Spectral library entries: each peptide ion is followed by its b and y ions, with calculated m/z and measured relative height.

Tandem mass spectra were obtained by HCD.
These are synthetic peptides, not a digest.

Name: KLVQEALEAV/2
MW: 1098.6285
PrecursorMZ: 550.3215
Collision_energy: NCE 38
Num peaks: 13
118.086 100 y1
189.123 77 y2
242.186 5 b2
299.682 8 b5++
318.166 1 y3
335.200 5 b6++
341.255 16 b3
469.313 12 b4
598.356 36 b5
669.393 76 b6
782.477 54 b7
911.520 34 b8
982.557 8 b9

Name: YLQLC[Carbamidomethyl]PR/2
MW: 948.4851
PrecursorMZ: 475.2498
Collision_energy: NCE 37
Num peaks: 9
175.119 11 y1
272.172 31 y2
277.155 9 b2
337.176 1 y5++
405.213 4 b3
432.202 28 y3
545.286 58 y4
673.345 100 y5
786.429 22 y6

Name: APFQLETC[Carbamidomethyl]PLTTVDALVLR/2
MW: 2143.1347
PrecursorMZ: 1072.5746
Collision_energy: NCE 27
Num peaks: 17
169.097 6 b2
175.119 12 y1
288.203 9 y2
387.271 9 y3
444.224 36 b4
557.308 30 b5
571.393 24 y5
787.398 13 b7
886.536 20 y8
947.429 23 b8
987.583 18 y9
1037.056 9 y18++
1197.720 100 y11
1357.751 42 y12
1458.798 51 y13
1587.841 33 y14
1700.925 19 y15